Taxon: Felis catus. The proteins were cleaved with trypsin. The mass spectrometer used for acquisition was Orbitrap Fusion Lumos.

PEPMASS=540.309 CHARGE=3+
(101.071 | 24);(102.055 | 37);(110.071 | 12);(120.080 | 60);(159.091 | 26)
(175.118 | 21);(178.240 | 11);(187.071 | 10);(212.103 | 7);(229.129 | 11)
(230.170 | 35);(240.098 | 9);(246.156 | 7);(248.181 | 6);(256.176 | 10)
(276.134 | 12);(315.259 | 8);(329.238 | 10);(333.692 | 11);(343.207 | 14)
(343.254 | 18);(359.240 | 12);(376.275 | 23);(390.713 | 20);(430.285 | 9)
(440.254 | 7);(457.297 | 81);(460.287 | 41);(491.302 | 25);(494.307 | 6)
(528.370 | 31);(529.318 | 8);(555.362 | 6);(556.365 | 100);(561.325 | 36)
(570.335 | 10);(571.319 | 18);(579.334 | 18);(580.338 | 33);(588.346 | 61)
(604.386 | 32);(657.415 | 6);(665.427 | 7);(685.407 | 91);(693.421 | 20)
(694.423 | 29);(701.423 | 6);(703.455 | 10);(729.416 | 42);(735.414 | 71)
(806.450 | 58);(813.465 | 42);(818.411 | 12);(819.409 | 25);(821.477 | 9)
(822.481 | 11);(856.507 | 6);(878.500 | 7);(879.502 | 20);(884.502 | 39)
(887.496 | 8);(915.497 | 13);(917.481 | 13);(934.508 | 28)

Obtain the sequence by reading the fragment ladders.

Given a precursor m/z of 540.309 and a charge of 3+, the neutral mass equals 1617.905 Da.

Stepping through the y ions from the C-terminus, beginning from water plus a proton (19.018):
y1 175.118: +156.100 = R
y2 246.156: +71.038 = A
y3 359.240: +113.084 = L/I
y4 460.287: +101.047 = T
y5 588.346: +128.059 = Q
y6 735.414: +147.068 = F
y7 806.450: +71.036 = A
y8 934.508: +128.058 = Q
Remainder from the last y ion to MH+: 684.40 = unidentified residues

Take a proton (1.007) as the start and read the b series from the N-terminus:
b1 343.254: +342.247 = L/I with the terminal +229.16
b2 457.297: +114.043 = N
b3 556.365: +99.068 = V
b4 685.407: +129.042 = E
b5 813.465: +128.058 = Q
b6 884.502: +71.037 = A

The peptide assignment is [TMT6plex]-INVEQAFQTIAR, for which the calculated mass is 1617.904 Da. Telling L from I takes more than these masses.

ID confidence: very high, 99%
Assigned peaks:
* 556.365 = b3
* 685.407 = b4
* 457.297 = b2
* 735.414 = y6
* 588.346 = y5
* 120.080 = F immonium
* 806.450 = y7
* 813.465 = b5
* 460.287 = y4
* 884.502 = b6
* 102.055 = E immonium
* 230.170 = cleaved tag
* 528.370 = a3
* 934.508 = y8
* 101.071 = Q immonium
* 175.118 = y1
* 571.319 = y5-NH3
* 343.254 = b1
* 917.481 = y8-NH3
* 359.240 = y3
* 276.134 = int FQ
* 229.129 = y2-NH3
* 570.335 = y5-H2O
* 315.259 = a1
* 246.156 = y2
* 856.507 = a6
* 657.415 = a4